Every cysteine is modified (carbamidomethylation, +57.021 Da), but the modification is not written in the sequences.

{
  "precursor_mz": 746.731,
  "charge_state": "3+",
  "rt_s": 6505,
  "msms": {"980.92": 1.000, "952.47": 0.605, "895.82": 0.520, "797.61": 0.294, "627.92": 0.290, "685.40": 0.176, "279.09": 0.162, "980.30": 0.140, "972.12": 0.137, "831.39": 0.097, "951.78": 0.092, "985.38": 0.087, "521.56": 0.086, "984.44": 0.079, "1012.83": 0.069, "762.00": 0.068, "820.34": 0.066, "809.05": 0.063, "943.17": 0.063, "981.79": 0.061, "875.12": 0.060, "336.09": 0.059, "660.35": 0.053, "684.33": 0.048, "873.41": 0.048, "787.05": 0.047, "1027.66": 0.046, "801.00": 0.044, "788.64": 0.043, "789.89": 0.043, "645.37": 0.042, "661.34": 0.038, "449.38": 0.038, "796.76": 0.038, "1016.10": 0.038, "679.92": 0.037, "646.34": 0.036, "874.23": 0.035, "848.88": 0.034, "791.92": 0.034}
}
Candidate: DVLYLEKGLHIPNPAELGPY (good)
Modifications: none
Chemical formula: C105H160N24O30
Share of listed intensity explained: 51%
Bonds covered: 5 of 19
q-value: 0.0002
Protein's organism: Schizosaccharomyces pombe
Residues the ladder does not order: D1-V2, L3-A15, P19-Y20
Explained peaks:
y2 279.09
y3 336.09
y4 449.38
b15^2 831.39
b16^2 895.82
b17^2 952.47
b18^2 980.92
y18^2 1012.83

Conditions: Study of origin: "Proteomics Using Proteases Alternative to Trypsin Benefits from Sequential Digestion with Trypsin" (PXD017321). Sampled organism(s): Schizosaccharomyces pombe OY26. The sample: strain: oy26; material: whole cell lysate; extract: in-gel digest with AspN. The proteins had been digested by Asp-N. Instrument: LTQ Orbitrap Elite, CID. Fragment masses are of low resolution, good to about 0.5 m/z.